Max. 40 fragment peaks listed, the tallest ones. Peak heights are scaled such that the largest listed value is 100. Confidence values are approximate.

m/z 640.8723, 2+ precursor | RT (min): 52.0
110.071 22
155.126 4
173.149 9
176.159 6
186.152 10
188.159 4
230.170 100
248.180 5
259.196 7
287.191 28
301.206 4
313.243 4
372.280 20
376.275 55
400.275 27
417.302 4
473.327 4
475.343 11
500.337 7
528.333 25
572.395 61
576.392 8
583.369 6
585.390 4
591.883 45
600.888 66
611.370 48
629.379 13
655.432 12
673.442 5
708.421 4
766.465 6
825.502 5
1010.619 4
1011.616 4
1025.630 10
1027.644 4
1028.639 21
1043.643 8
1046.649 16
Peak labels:
230.170	intact tag
259.196	a1
287.191	b1
372.280	a2
376.275	y1
400.275	b2
475.343	y2
500.337	a3
528.333	b3
572.395	y3
591.883	prec-H3PO4(2+)
611.370	b4-H3PO4
655.432	y4-H3PO4
708.421	b5-H3PO4
Suggested sequence: [TMT6plex]-GLQT[Phospho]PVK[TMT6plex] (0.99)
Modifications: a TMT 6/10/11-plex tag on the N-terminus, phosphorylation on T4 and a TMT 6/10/11-plex tag on K7
Monoisotopic mass: 1279.7307 Da
Source protein: Synemin (SYNM, O15061)
Position in protein: 595-601
Protein's organism: Homo sapiens
Measured neutral mass: 1279.730 Da
Stretches of unproven order: none

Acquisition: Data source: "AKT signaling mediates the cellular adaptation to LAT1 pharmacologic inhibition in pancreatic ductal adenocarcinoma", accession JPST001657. The sample was obtained from Homo sapiens. The study asks how pancreatic cancer cells adapt to pharmacologic inhibition of the amino acid transporter LAT1. MIA PaCa-2 cells were treated with the LAT1 inhibitor JPH203, and a second experiment combined it with the AKT inhibitor MK-2206. Each experiment is one TMT-multiplexed set: the phosphoproteomics set was enriched by IMAC and run as several fractions, and the combination set was run as two runs. Proteolysis was carried out with trypsin. Which instrument? Q Exactive.